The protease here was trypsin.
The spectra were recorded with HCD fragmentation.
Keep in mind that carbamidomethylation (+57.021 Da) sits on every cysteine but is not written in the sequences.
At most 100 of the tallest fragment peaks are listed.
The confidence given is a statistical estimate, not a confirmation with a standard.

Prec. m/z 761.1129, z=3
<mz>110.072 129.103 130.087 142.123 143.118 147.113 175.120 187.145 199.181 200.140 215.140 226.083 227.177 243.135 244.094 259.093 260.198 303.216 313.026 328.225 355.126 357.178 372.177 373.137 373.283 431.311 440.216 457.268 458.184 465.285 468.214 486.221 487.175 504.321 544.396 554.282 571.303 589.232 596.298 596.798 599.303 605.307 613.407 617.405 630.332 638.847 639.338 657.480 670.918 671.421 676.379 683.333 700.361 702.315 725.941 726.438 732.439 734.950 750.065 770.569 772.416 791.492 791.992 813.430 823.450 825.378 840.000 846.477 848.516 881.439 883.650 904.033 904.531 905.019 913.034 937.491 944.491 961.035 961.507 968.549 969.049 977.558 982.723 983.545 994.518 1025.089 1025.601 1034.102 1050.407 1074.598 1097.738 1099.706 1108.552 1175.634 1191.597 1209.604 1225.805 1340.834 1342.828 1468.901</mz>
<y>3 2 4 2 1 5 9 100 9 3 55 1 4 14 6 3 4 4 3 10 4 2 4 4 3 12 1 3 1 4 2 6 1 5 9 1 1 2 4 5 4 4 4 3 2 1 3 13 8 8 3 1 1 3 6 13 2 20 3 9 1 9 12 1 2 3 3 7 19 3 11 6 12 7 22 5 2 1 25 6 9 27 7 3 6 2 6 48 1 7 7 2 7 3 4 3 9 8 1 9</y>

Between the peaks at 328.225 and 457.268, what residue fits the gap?
Observed difference: 129.043. Matching residue: glutamate (E). Residue mass: 129.043.

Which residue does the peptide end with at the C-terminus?
R, arginine.

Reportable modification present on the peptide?
Modifications to report: none.

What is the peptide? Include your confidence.
1. TILEENIQDQDVLLLIKKR	0.99

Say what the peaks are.
187.145 -> a2, 215.140 -> b2, 1034.102 -> y17++, 977.558 -> y16++, 913.034 -> y15++, 734.950 -> y12++, 848.516 -> y14++, 243.135 -> LE internal, 657.480 -> y5, 726.438 -> y12-NH3++, 904.531 -> y15-NH3++, 431.311 -> y3, 791.992 -> y13++ isotope, 883.650 -> y7, 328.225 -> b3, 791.492 -> y13++, 1468.901 -> y12, 175.120 -> y1, 969.049 -> y16-NH3++, 544.396 -> y4, 770.569 -> y6, 1225.805 -> y10, 199.181 -> IL-CO internal, 1340.834 -> y11, 671.421 -> y11++ isotope, 670.918 -> y11++, 982.723 -> y8, 1097.738 -> y9, 725.941 -> y12-H2O++, 968.549 -> y16-H2O++, 486.221 -> LEEN internal, 244.094 -> EN internal, 904.033 -> y15-H2O++, 303.216 -> y2, 372.177 -> LEE internal, 355.126 -> EEN-H2O internal, 613.407 -> y10++, 227.177 -> IL internal, 373.137 -> EEN internal, 457.268 -> b4, 840.000 -> y14-NH3++, 259.093 -> EE internal, 1025.089 -> y17-H2O++, 357.178 -> ENI internal, 700.361 -> b6, 226.083 -> EN-H2O internal, 683.333 -> b6-NH3

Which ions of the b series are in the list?
b2, b3, b4 and b6.

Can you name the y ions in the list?
y1, y2, y3, y4, y5, y6, y7, y8, y9, y10, y11, y12, y13, y14, y15, y16 and y17.

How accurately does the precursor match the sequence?
From the calculated m/z, 761.1090, an error of +5.1 ppm follows.

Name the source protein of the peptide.
Ubiquitin-associated domain-containing protein 1 (UBAC1, Q9BSL1), residues 77 to 95.